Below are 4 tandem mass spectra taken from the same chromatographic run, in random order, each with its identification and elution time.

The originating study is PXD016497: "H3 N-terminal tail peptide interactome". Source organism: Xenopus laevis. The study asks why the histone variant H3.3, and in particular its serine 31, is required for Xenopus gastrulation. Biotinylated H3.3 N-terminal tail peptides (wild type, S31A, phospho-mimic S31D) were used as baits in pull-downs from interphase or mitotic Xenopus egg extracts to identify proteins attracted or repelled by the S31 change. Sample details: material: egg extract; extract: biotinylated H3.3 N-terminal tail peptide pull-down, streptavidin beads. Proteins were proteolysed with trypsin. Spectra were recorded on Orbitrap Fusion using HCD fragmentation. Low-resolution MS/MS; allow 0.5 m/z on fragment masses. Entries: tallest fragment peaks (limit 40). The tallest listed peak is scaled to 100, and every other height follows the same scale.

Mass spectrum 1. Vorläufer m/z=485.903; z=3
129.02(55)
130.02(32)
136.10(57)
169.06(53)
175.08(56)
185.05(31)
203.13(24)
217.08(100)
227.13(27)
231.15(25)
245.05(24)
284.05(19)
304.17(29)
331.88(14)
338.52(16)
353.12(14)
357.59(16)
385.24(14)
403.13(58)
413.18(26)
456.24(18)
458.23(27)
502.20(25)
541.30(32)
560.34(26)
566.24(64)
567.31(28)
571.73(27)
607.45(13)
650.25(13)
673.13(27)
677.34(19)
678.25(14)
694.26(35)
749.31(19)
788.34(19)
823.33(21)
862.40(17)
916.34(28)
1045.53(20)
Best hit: TETTSLEQYVER, confident, 99%
Peaks accounted for:
129.02(55) (?)
130.02(32) (?)
136.10(57) (Y immonium)
169.06(53) (?)
175.08(56) (y1)
185.05(31) (?)
203.13(24) (a2)
217.08(100) (b4²⁺)
227.13(27) (?)
231.15(25) (b2)
245.05(24) (?)
284.05(19) (?)
304.17(29) (y2)
331.88(14) (?)
338.52(16) (?)
353.12(14) (?)
357.59(16) (?)
385.24(14) (y3-H2O)
403.13(58) (y3)
413.18(26) (?)
456.24(18) (?)
458.23(27) (?)
502.20(25) (b5-H2O)
541.30(32) (?)
560.34(26) (?)
566.24(64) (y4)
567.31(28) (y4 M+1)
571.73(27) (?)
607.45(13) (?)
650.25(13) (?)
673.13(27) (?)
677.34(19) (?)
678.25(14) (?)
694.26(35) (y5)
749.31(19) (?)
788.34(19) (?)
823.33(21) (y6)
862.40(17) (?)
916.34(28) (?)
1045.53(20) (?)
Recorded at 43.4 min

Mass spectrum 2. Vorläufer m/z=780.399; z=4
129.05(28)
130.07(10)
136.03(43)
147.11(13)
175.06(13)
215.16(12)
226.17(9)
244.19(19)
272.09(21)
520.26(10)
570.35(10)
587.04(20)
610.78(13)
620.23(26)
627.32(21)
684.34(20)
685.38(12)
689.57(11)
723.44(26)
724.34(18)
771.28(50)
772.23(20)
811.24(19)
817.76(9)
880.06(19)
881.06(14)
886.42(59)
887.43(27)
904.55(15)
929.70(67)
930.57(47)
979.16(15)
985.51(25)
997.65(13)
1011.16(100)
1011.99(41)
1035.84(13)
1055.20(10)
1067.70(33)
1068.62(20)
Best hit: HLRAQEIAM[Oxidation]QNHLPCVYLVDSGGANLPR, confident, 98%
Peaks accounted for:
129.05(28) (?)
130.07(10) (?)
136.03(43) (Y immonium)
147.11(13) (?)
175.06(13) (y1)
215.16(12) (?)
226.17(9) (?)
244.19(19) (?)
272.09(21) (y2)
520.26(10) (?)
570.35(10) (y5)
587.04(20) (b15³⁺)
610.78(13) (?)
620.23(26) (b16³⁺)
627.32(21) (y6)
684.34(20) (y7)
685.38(12) (y7 M+1)
689.57(11) (?)
723.44(26) (b12²⁺ or y14-H2O²⁺)
724.34(18) (?)
771.28(50) (y8)
772.23(20) (y8 M+1)
811.24(19) (?)
817.76(9) (?)
880.06(19) (b15²⁺)
881.06(14) (?)
886.42(59) (y9)
887.43(27) (y9 M+1)
904.55(15) (?)
929.70(67) (b16²⁺)
930.57(47) (?)
979.16(15) (?)
985.51(25) (y10)
997.65(13) (?)
1011.16(100) (b17²⁺)
1011.99(41) (?)
1035.84(13) (?)
1055.20(10) (?)
1067.70(33) (b18²⁺)
1068.62(20) (?)
Recorded at 58.4 min

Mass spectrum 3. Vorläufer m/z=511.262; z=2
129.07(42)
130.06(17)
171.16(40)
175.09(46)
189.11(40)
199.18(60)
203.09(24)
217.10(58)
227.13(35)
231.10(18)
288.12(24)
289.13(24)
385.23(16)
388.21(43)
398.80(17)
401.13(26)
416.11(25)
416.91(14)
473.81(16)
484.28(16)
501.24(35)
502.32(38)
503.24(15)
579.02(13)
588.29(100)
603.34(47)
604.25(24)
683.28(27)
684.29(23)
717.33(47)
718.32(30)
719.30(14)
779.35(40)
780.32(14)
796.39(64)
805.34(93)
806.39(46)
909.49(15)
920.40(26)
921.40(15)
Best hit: TDSDTTLIR, confident, 99%
Peaks accounted for:
129.07(42) (?)
130.06(17) (?)
171.16(40) (?)
175.09(46) (y1)
189.11(40) (a2)
199.18(60) (?)
203.09(24) (?)
217.10(58) (b2)
227.13(35) (?)
231.10(18) (?)
288.12(24) (y2)
289.13(24) (?)
385.23(16) (?)
388.21(43) (?)
398.80(17) (?)
401.13(26) (b4-H2O or y3)
416.11(25) (?)
416.91(14) (?)
473.81(16) (?)
484.28(16) (y4-H2O)
501.24(35) (?)
502.32(38) (?)
503.24(15) (?)
579.02(13) (?)
588.29(100) (?)
603.34(47) (y5)
604.25(24) (y5 M+1)
683.28(27) (?)
684.29(23) (?)
717.33(47) (?)
718.32(30) (y6)
719.30(14) (y6 M+1)
779.35(40) (?)
780.32(14) (?)
796.39(64) (?)
805.34(93) (y7)
806.39(46) (y7 M+1)
909.49(15) (?)
920.40(26) (y8)
921.40(15) (y8 M+1)
Recorded at 15.5 min

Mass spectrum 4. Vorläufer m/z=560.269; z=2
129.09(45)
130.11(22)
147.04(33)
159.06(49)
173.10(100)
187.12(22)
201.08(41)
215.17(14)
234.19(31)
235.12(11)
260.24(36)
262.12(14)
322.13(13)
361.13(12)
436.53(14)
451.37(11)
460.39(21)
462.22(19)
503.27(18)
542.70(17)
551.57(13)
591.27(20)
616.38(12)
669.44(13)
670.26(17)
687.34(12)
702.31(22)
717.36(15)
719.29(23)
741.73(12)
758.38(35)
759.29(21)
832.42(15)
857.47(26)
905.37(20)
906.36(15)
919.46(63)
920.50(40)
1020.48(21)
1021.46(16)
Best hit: VDWQESDLK, confident, 99%
Peaks accounted for:
129.09(45) (y1-H2O)
130.11(22) (?)
147.04(33) (y1)
159.06(49) (W immonium)
173.10(100) (?)
187.12(22) (a2)
201.08(41) (?)
215.17(14) (b2)
234.19(31) (?)
235.12(11) (?)
260.24(36) (y2)
262.12(14) (?)
322.13(13) (?)
361.13(12) (?)
436.53(14) (?)
451.37(11) (?)
460.39(21) (?)
462.22(19) (y4)
503.27(18) (?)
542.70(17) (?)
551.57(13) (precursor-H2O²⁺)
591.27(20) (y5)
616.38(12) (?)
669.44(13) (?)
670.26(17) (?)
687.34(12) (?)
702.31(22) (y6-NH3)
717.36(15) (?)
719.29(23) (y6)
741.73(12) (?)
758.38(35) (?)
759.29(21) (?)
832.42(15) (?)
857.47(26) (?)
905.37(20) (y7)
906.36(15) (y7 M+1)
919.46(63) (?)
920.50(40) (?)
1020.48(21) (y8)
1021.46(16) (y8 M+1)
Recorded at 33.1 min